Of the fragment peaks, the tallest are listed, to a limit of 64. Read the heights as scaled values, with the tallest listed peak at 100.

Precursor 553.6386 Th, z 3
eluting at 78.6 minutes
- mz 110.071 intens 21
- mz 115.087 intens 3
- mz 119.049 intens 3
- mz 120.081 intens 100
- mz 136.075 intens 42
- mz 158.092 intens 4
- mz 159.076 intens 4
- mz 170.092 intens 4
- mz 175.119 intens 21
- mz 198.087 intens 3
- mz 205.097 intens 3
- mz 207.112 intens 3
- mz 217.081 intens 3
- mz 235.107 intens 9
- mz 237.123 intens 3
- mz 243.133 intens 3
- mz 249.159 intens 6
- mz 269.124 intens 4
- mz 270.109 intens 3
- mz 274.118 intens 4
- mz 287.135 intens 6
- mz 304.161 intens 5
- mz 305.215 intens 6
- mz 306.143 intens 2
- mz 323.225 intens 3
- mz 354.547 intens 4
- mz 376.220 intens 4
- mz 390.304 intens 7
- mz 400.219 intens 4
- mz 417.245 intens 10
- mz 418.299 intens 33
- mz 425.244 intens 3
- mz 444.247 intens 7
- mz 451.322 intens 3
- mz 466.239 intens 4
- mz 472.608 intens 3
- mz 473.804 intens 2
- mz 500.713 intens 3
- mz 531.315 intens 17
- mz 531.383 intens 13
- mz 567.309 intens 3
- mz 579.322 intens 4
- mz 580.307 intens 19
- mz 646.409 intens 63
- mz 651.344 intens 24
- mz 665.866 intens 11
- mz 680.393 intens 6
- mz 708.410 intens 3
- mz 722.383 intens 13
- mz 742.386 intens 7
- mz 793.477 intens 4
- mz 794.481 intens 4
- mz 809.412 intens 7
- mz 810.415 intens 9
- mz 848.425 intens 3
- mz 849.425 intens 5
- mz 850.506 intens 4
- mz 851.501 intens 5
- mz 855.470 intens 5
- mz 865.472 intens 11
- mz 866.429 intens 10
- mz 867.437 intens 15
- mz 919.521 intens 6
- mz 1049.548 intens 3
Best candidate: [TMTpro]-LIDFGSAAYLER
Confidence: 99%
Modified residues: a TMTpro tag on the N-terminus
Molecular formula: C70[13C]7H120N16[15N]2O22
Matched intensity: 69%
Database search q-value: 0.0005
Observed mass: 1657.894 Da
Identified fragments:
175.119,y1
304.161,y2
417.245,y3
580.307,y4
651.344,y5
722.383,y6
809.412,y7
866.429,y8
418.299,b1
531.383,b2
646.409,b3
793.477,b4
850.506,b5
158.092,y1-NH3
287.135,y2-NH3
400.219,y3-NH3
848.425,y8-H2O
919.521,b6-H2O
390.304,a1
159.076,int(SA)
205.097,int(FG)
207.112,int(AY-CO)
235.107,int(AY)
243.133,int(LE)
306.143,int(AAY)
120.081,immonium F
136.075,immonium Y
305.215,tag ion
794.481,b4 13C

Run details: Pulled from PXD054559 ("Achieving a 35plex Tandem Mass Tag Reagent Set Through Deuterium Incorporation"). Sample species: Homo sapiens. Recorded for this sample: material: cells. Digestion: trypsin. Fragmentation method: HCD.